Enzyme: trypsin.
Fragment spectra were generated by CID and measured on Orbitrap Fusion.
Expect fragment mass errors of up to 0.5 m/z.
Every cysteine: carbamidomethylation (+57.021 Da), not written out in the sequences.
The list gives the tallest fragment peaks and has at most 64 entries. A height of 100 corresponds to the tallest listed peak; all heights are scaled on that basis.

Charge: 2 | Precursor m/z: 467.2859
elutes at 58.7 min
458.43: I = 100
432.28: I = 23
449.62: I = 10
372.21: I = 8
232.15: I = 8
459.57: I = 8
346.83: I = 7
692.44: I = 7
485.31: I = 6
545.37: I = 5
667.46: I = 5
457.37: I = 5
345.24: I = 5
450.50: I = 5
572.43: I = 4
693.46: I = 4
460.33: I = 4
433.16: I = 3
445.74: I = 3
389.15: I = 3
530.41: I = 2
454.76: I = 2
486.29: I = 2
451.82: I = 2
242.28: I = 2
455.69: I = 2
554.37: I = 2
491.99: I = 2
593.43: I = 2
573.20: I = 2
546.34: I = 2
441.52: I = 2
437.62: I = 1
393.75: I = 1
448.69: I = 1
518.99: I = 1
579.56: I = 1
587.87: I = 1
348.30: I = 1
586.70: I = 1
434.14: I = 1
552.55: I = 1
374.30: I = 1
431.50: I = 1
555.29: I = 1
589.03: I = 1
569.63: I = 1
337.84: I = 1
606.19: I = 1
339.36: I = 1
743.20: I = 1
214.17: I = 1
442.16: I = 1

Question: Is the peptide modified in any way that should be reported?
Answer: No, none to report.

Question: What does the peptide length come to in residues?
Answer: Number of residues: 8.

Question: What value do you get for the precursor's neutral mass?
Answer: 932.557 Da, from (m/z − 1.00728) × 2.

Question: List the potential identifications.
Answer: QLFLSIGR
P(correct): 98%
Could also be: none in contention

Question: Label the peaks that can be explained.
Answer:
ion	m/z
precursor-H2O++	458.43
y4	432.28
b3-NH3	372.21
y2	232.15
y6++	346.83
y6	692.44
b4-NH3	485.31
y5	545.37
y3	345.24
b5-NH3	572.43
y6 iso1	693.46
y4 iso1	433.16
b3	389.15
b4-NH3 iso1	486.29
y5 iso1	546.34

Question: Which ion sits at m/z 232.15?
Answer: The m/z 232.15 peak is y2, meaning the last 2 residues (GR), charge 1+.

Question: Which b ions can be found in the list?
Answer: b3.